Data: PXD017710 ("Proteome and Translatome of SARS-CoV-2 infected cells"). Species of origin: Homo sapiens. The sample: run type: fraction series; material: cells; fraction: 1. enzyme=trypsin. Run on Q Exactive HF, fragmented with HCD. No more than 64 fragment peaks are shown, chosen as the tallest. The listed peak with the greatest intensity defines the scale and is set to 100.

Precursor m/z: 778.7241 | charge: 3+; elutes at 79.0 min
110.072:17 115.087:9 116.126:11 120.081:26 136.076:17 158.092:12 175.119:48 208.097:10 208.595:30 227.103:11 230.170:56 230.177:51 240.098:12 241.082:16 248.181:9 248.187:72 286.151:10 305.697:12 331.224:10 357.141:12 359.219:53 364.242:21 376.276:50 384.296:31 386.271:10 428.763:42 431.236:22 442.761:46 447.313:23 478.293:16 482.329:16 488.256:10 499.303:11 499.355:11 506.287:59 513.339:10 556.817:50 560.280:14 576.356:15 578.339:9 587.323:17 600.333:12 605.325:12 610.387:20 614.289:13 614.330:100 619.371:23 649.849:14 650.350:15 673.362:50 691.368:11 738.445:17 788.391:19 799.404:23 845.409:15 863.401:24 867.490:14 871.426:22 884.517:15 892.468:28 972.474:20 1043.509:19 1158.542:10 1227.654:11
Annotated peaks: 175.119 is y1, 431.236 is y3, 560.280 is y4, 673.362 is y5, 788.391 is y6, 386.271 is b1, 499.355 is b2, 884.517 is b5, 442.761 is b5^2+, 499.303 is b6^2+, 556.817 is b7^2+, 1227.654 is b8, 614.330 is b8^2+, 649.849 is b9^2+, 158.092 is y1-NH3, 286.151 is y2-NH3, 871.426 is y7-CH4SO, 972.474 is y8-CH4SO, 1043.509 is y9-CH4SO, 1158.542 is y10-CH4SO, 482.329 is b2-NH3, 610.387 is b3-NH3, 305.697 is b3-NH3^2+, 738.445 is b4-NH3, 867.490 is b5-NH3, 605.325 is b8-H2O^2+, 691.368 is b10-H2O^2+, 230.170 is cleaved tag, 650.350 is b9^2+ isotope
Top candidate: [TMT6plex]-RLQQELDDATM[Oxidation]DLEQQR
How sure: 99%
Competing matches: none
Modified residues: a TMT 6/10/11-plex tag on the N-terminus and oxidation on M11 | Calculated mass: 2333.1484 Da | Explained intensity: 46% | Backbone bonds with an ion: 12 of 16 | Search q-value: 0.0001 | From protein: Myosin-14 (MYH14, Q7Z406) | Residues: 1441-1457 | Protein's organism: Homo sapiens | Order not fixed by the main ion series: Q3-E5, T10-M11